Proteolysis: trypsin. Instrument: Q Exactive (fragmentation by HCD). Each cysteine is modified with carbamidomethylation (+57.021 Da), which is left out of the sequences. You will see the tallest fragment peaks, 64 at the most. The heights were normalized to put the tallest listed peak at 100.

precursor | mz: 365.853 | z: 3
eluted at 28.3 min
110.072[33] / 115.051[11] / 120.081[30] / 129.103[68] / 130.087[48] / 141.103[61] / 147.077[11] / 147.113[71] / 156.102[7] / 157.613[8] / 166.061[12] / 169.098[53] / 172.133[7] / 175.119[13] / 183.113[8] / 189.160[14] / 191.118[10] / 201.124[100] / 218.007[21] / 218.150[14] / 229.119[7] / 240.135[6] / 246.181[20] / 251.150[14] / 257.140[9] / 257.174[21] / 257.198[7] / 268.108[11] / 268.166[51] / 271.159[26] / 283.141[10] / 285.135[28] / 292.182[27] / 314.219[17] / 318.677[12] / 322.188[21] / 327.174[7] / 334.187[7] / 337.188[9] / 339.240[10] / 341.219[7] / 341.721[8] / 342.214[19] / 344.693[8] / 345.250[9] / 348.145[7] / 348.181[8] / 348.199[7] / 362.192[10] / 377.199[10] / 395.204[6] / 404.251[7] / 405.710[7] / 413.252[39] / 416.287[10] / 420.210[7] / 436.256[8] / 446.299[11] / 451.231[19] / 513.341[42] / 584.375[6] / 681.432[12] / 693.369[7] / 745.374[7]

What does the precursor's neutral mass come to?
(m/z − 1.00728) × 3 = 1094.537 Da.

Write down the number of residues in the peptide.
Residues: 8.

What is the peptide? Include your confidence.
DLSSK[GG]EFR - 99%

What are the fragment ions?
imm(F) = 120.081 | y1 = 175.119 | a2 = 201.124 | b2 = 229.119 | y2 = 322.188 | y3 = 451.231 | y4 = 693.369

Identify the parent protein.
G/T mismatch-specific thymine DNA glycosylase (TDG, Q13569), residues 202 to 209.

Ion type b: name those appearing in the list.
b2.